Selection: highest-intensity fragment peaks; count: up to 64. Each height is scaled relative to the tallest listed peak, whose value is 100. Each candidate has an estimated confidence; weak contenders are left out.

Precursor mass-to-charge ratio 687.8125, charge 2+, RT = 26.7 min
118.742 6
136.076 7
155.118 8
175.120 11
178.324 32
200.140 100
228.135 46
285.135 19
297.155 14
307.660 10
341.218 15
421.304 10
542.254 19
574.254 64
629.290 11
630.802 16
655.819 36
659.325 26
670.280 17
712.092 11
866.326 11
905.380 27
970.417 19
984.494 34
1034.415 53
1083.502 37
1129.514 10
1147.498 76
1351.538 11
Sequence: NILEM(ox)ESHEEK
Estimated confidence: 0.99
Chemical formula: C56H91N15O23S | Mass error: -2.1 ppm | Explained intensity: 69% | Cleavages seen: 7 of 10 | Neutral mass: 1373.610 Da | Order not shown by the fragments: M5-E6, E9-K11
What each peak is:
200.14: a2
228.14: b2
341.22: b3
542.25: y4
574.25: y9(2+)
629.29: y5
630.80: y10(2+)
655.82: p-CH4SO(2+)
905.38: y7
970.42: b8
1034.42: y8
1083.50: y9-CH4SO
1147.50: y9

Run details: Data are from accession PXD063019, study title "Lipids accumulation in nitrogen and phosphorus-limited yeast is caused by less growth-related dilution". Species listed for the study: Yarrowia lipolytica and Rhodotorula toruloides. Recorded for this sample: strain: IFO0880; material: cells; method: label-free data-dependent acquisition, Orbitrap Fusion Lumos. Proteolysis: trypsin. The peptide ions were fragmented by HCD.